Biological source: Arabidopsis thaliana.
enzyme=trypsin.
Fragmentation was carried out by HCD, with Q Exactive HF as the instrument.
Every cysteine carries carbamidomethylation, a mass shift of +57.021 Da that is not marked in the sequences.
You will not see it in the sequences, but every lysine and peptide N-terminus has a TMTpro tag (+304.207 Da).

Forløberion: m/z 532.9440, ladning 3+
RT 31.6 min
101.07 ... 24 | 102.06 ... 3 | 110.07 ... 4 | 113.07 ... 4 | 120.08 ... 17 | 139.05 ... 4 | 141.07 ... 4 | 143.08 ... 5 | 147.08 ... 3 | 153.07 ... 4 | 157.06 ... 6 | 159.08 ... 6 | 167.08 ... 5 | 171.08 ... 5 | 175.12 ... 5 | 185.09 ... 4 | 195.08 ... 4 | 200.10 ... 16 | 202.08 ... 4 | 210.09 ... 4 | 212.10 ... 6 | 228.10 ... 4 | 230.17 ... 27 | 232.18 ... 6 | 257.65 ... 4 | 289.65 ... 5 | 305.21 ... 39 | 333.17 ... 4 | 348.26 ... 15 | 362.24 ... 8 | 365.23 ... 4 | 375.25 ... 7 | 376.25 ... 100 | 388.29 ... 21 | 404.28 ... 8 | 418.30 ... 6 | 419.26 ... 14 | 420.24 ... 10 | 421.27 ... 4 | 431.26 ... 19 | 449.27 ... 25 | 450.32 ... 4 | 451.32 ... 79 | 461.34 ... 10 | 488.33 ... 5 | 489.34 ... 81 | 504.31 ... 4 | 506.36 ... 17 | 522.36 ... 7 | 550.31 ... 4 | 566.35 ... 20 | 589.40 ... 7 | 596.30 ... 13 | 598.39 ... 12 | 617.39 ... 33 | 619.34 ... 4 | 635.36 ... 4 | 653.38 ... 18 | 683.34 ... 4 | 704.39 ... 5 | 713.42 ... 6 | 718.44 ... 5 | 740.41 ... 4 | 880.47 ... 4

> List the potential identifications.
GSM(+15.99)SSNDFK, high, 99%

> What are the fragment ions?
451.32: y1; 598.39: y2; 713.42: y3; 362.24: b1; 449.27: b2; 596.30: b3; 683.34: b4; 431.26: b2-H2O; 619.34: b4-CH4SO; 421.27: a2; 120.08: immonium F; 305.21: cleaved tag